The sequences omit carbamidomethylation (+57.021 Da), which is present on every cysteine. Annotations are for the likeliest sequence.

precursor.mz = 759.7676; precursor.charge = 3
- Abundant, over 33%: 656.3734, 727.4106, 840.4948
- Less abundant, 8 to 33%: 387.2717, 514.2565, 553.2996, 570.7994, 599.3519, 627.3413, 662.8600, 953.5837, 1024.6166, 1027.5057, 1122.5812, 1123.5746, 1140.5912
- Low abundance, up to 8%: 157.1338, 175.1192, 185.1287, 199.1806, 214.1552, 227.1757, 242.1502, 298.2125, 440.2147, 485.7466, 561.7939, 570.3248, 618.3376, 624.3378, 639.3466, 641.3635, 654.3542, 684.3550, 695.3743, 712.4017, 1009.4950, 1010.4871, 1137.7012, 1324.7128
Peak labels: 175.1192: y1 +R, 387.2717: y3 +VL, 599.3519: y5 +PD, 656.3734: y6 +G, 727.4106: y7 +A, 840.4948: y8 +I, 953.5837: y9 +L, 1024.6166: y10 +A, 1137.7012: y11 +I, 242.1502: b2 +QL, 570.3248: b5 +TNL, 641.3635: b6 +A, 712.4017: b7 +A, 1027.5057: b10 +EEG, 1140.5912: b11 +L, 1324.7128: b13 +IA, 639.3466: y6-NH3, 440.2147: b4-NH3, 553.2996: b5-NH3, 624.3378: b6-NH3, 695.3743: b7-NH3, 1009.4950: b10-H2O, 1010.4871: b10-NH3, 1122.5812: b11-H2O, 1123.5746: b11-NH3, 214.1552: a2, 157.1338: int LA-CO, 185.1287: int LA, 199.1806: int LI-CO, 227.1757: int LI, 298.2125: int LIA
ID: QLTNLAAEEGLIALIAGPDVLR
Certainty: 99%
Chemical formula: C101H173N27O32; Error: +3.1 ppm; Share of listed intensity explained: 85%; Backbone bonds with an ion: 14 of 21; From protein: Succinylornithine transaminase (astC, Q7N2G7); Taxon: Photorhabdus laumondii; Order not shown by the fragments: Q1-L2, T3-L5, E8-G10, P18-D19, V20-L21

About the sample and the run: Sample from Photorhabdus laumondii. The digesting enzyme was trypsin. The mass spectrometer used for acquisition was Q Exactive.